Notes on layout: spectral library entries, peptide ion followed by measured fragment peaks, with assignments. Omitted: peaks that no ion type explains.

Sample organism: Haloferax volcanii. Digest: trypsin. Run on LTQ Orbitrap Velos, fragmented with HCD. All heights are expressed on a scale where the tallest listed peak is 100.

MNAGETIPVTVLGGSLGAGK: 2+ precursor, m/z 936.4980
m=1155.6725 h=100 = y13
m=1137.6582 h=10 = y13-H2O
m=959.5569 h=26 = y11
m=858.5078 h=15 = y10
m=759.4365 h=48 = y9
m=646.3510 h=60 = y8
m=589.3308 h=23 = y7
m=586.2292 h=14 = b6-H2O
m=532.3126 h=14 = y6
m=397.2452 h=30 = internal PVTV
m=374.1480 h=11 = b4
m=372.1512 h=12 = internal NAGE
m=357.1218 h=11 = b4-NH3
m=332.1928 h=34 = y4
m=317.1273 h=25 = b3
m=298.1763 h=32 = internal PVT
m=288.1181 h=10 = internal GET
m=280.1657 h=18 = internal PVT-H2O
m=270.1091 h=14 = internal GET-H2O
m=246.0907 h=48 = b2
m=204.1343 h=15 = y2
m=197.1289 h=20 = internal PV
m=186.0870 h=25 = internal NA
m=169.1334 h=17 = internal PV-CO
m=158.0928 h=12 = internal NA-CO
m=104.0527 h=16 = imm. M
Match probability: 99%

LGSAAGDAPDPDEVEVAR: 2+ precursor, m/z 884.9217
m=1440.6539 h=6 = y14
m=1369.6235 h=12 = y13
m=1312.5990 h=5 = y12
m=1197.5764 h=16 = y11
m=1126.5371 h=37 = y10
m=1029.4846 h=5 = y9
m=914.4585 h=100 = y8
m=817.4092 h=3 = y7
m=702.3789 h=19 = y6
m=669.3102 h=2 = internal PDEVEV
m=573.3342 h=7 = y5
m=570.2383 h=5 = internal PDEVE
m=554.2625 h=2 = b7-H2O
m=474.2668 h=4 = y4
m=382.2077 h=2 = b5-H2O
m=345.2249 h=6 = y3
m=342.1290 h=4 = internal PDE
m=329.1824 h=3 = b4
m=315.1292 h=6 = internal AAGD
m=311.1724 h=7 = b4-H2O
m=301.1866 h=3 = a4
m=287.1350 h=9 = internal GSAA
m=258.1453 h=10 = b3
m=246.1562 h=4 = y2
m=244.0928 h=8 = internal AGD
m=240.1342 h=11 = b3-H2O
m=216.0978 h=4 = internal GSA
m=213.0871 h=5 = internal PD
m=198.0874 h=10 = internal GSA-H2O
m=175.1186 h=10 = y1
m=171.1125 h=9 = b2
m=159.0766 h=4 = internal SA
m=131.0812 h=3 = internal SA-CO
Match probability: 99%

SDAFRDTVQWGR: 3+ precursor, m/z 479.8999
m=1000.4982 h=15 = y8-NH3
m=861.4233 h=29 = y7
m=793.3492 h=33 = b7
m=775.3399 h=18 = b7-H2O
m=765.3530 h=42 = a7
m=746.3949 h=20 = y6
m=692.3009 h=28 = b6
m=675.8320 h=27 = y11++
m=645.3474 h=19 = y5
m=618.3190 h=92 = y10++
m=582.7991 h=30 = y9++
m=546.2789 h=100 = y4
m=529.2523 h=47 = y4-NH3
m=528.2679 h=18 = y4-H2O
m=490.2407 h=15 = internal DAFR
m=418.2204 h=84 = y3
m=401.1937 h=18 = y3-NH3
m=232.1407 h=43 = y2
m=215.1141 h=27 = y2-NH3
m=203.0665 h=66 = b2
m=175.1191 h=54 = y1
m=175.0716 h=55 = a2
m=159.0919 h=52 = imm. W
m=158.0926 h=27 = y1-NH3
m=120.0809 h=56 = imm. F
m=101.0710 h=18 = imm. Q
Match probability: 99%